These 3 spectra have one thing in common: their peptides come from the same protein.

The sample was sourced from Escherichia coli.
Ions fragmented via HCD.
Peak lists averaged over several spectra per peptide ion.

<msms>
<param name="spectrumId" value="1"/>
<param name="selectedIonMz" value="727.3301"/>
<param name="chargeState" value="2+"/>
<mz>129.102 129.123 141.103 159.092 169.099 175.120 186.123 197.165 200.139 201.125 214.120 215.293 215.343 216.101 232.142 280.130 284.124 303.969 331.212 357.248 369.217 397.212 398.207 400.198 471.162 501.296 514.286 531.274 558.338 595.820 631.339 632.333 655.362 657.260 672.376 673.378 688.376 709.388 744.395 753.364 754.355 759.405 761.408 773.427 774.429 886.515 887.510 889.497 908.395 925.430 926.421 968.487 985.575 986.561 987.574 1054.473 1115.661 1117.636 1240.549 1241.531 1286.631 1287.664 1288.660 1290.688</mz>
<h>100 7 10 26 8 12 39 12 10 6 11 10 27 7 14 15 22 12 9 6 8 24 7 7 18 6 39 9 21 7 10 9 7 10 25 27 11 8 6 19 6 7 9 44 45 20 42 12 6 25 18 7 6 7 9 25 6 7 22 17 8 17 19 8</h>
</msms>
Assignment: NVWEGDYQMVGR, probability 0.99
Peaks accounted for:
159.09  imm(W)
175.12  y1+
186.12  a2+
214.12  b2+
232.14  y2+
331.21  y3+
400.20  b3+
753.36  y6+
754.36  y6+ isotope
908.40  y8-NH3+
925.43  y8+
926.42  y8+ isotope
1054.47  y9+
1240.55  y10+

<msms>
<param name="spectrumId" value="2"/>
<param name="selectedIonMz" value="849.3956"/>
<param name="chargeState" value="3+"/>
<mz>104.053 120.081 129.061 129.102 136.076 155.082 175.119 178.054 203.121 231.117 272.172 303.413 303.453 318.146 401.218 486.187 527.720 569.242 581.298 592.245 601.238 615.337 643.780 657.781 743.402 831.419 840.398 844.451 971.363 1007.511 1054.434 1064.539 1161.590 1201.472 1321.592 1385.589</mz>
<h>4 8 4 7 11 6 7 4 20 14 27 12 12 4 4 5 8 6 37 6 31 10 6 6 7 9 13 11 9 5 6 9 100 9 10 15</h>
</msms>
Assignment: MVFERDM(+15.99)EM(+15.99)LAPGYTQTLEPR, probability 0.95
Peaks accounted for:
104.05  imm(M)
120.08  imm(F)
136.08  imm(Y)
155.08  int(PG)
175.12  y1+
203.12  a2+
231.12  b2+
272.17  y2+
318.15  int(PGY)
401.22  y3+
527.72  b8++
581.30  y10++
601.24  b9++
657.78  b10++
743.40  y6+
844.45  y7+
1007.51  y8+
1054.43  b8+
1064.54  y9+
1161.59  y10+
1201.47  b9+
1321.59  b11-CH4SO+
1385.59  b11+

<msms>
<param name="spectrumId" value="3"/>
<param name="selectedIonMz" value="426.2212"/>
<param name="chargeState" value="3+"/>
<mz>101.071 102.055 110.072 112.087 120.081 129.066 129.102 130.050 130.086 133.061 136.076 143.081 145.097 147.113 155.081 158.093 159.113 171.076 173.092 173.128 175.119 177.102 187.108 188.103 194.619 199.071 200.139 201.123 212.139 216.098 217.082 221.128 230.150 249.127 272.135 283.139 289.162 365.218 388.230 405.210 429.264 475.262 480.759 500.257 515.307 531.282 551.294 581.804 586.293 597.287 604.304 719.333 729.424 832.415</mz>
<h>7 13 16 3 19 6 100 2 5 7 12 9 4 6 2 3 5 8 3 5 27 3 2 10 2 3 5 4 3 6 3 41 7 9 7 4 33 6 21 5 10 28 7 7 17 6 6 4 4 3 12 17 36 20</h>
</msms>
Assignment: NTTKLDESVNR, probability 0.99
Peaks accounted for:
102.06  imm(E)
112.09  imm(R-NH3)
158.09  y1-NH3+
175.12  y1+
188.10  a2+
194.62  y3++
199.07  b2-NH3+
216.10  b2+
272.14  y2-NH3+
289.16  y2+
388.23  y3+
475.26  y4+
480.76  y8++
531.28  y9++
581.80  y10++
586.29  y5-H2O+
604.30  y5+
719.33  y6+
832.42  y7+

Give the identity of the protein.
LPS-assembly protein LptD (lptD, P31554).

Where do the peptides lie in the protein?
NVWEGDYQMVGR (134-145), NTTKLDESVNR (470-480), MVFERDMEMLAPGYTQTLEPR (491-511).

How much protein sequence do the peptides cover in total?
44/784 residues (6%).